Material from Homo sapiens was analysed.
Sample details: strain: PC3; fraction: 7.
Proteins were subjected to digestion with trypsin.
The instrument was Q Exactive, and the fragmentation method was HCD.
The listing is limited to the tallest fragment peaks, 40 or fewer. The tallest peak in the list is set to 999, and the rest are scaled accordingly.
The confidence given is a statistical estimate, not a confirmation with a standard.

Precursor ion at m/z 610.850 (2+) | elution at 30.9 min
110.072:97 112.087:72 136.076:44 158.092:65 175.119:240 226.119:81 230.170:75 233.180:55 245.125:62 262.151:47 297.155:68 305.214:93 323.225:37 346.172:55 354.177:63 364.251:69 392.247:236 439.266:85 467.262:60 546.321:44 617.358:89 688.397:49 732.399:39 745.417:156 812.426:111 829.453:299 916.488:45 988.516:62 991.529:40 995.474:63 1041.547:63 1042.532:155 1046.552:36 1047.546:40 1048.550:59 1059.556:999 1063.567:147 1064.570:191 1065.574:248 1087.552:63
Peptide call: (tmtpro)-SPGAAGLTSR
Assignment confidence: confident, 99%
Modified residues: a TMTpro tag on the N-terminus; Monoisotopic mass: 1219.6845 Da; Bonds covered: 8 of 9; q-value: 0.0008; Observed mass: 1219.685 Da; Residues whose order the peaks leave open: L7-T8
Peak annotations: {"immonium R-NH3": 112.087, "y1-NH3": 158.092, "y1": 175.119, "int. PGA": 226.119, "y2-NH3": 245.125, "y2": 262.151, "int. PGAA": 297.155, "cleaved tag": 305.214, "y3-NH3": 346.172, "int. PGAAG": 354.177, "a1": 364.251, "b1": 392.247, "int. PGAAGL": 467.262, "b3": 546.321, "b4": 617.358, "b5": 688.397, "y8": 732.399, "b6": 745.417, "y9-NH3": 812.426, "y9": 829.453}